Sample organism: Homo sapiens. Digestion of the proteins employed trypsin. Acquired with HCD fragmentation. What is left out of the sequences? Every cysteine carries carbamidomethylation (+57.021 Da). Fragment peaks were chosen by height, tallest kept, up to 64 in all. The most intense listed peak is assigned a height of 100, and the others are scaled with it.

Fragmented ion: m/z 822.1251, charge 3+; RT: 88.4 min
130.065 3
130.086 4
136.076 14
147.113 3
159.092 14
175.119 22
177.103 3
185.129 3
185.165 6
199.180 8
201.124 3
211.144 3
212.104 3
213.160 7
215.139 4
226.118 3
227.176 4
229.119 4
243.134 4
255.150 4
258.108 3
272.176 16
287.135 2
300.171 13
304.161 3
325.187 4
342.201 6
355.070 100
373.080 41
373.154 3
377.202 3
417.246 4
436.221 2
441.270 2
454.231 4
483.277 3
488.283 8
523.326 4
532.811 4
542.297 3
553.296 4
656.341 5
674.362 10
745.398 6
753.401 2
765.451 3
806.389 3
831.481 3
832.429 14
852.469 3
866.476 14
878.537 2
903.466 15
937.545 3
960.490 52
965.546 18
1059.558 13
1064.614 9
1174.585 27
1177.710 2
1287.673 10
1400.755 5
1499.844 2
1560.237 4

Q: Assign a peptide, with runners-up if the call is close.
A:
- WLIEGGPLVVLLDVGASAWALER: 99%

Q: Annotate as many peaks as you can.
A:
imm(W)	159.092
y1	175.119
AL internal	185.129
LV-CO internal	185.165
LI-CO internal	199.180
LD-CO internal	201.124
PL internal	211.144
GGP internal	212.104
LV internal	213.160
IE-CO internal	215.139
LI internal	227.176
LD internal	229.119
IE internal	243.134
a2	272.176
y2-NH3	287.135
b2	300.171
y2	304.161
GGPL internal	325.187
LLD internal	342.201
y3	417.246
VLLD internal	441.270
y4	488.283
b4	542.297
b6	656.341
y5	674.362
y6	745.398
y7	832.429
b8	866.476
y8	903.466
a9	937.545
y9	960.490
b9	965.546
y10	1059.558
b10	1064.614
y11	1174.585
y12	1287.673
y13	1400.755

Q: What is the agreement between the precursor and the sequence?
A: +0.4 ppm, based on a calculated m/z of 822.1248.

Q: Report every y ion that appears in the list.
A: y1, y2, y3, y4, y5, y6, y7, y8, y9, y10, y11, y12 and y13.